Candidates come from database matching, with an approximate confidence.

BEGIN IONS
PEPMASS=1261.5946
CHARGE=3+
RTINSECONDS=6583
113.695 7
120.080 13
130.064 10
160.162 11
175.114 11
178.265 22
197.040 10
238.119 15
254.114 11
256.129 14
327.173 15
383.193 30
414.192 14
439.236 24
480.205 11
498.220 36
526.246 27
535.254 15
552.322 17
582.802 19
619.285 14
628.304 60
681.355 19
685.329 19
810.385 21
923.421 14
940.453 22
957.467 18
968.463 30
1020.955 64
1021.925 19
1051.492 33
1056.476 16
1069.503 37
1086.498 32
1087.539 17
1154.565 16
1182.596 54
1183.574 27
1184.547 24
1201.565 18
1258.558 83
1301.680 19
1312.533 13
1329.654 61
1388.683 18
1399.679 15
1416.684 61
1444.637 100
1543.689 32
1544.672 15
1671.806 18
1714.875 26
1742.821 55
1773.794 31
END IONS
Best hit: RVQEDGPWTLFSPSAAPGLDDVWGDEFEELYTR
Conf.: 0.99
Lower-ranked matches: none
Elemental formula: C171H244N42O56; Monoisotopic mass: 3781.7536 Da; Precursor mass error: +2.2 ppm; Intensity explained: 76%; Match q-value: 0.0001; Measured neutral mass: 3781.762 Da
Peak identities: 1444.637 is y11; 1258.558 is y10; 1020.955 is y17++; 1416.684 is b12; 1329.654 is b11; 628.304 is b5; 1742.821 is b16; 1182.596 is b10; 1069.503 is b9; 498.220 is internal PGLDD; 1051.492 is b9-H2O; 1543.689 is y12; 1086.498 is y8; 1773.794 is y14; 968.463 is b8; 383.193 is internal PGLD; 526.246 is b9-H2O++; 439.236 is y3; 940.453 is y7-NH3; 810.385 is y6; 681.355 is y5; 685.329 is b6; 582.802 is b10-H2O++; 957.467 is y7; 1388.683 is a12; 1671.806 is b15; 552.322 is y4; 1056.476 is y18++; 238.119 is internal PSA-H2O; 535.254 is b9++; 1399.679 is b12-NH3; 256.129 is internal PSA; 120.080 is b2-NH3++

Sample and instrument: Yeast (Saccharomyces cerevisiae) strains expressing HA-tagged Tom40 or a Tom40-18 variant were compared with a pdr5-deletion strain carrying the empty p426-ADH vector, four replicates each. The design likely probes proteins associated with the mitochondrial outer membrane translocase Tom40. Recorded for this sample: organism: Saccharomyces cerevisiae. The sample was digested using trypsin. Note that fragmentation was by HCD.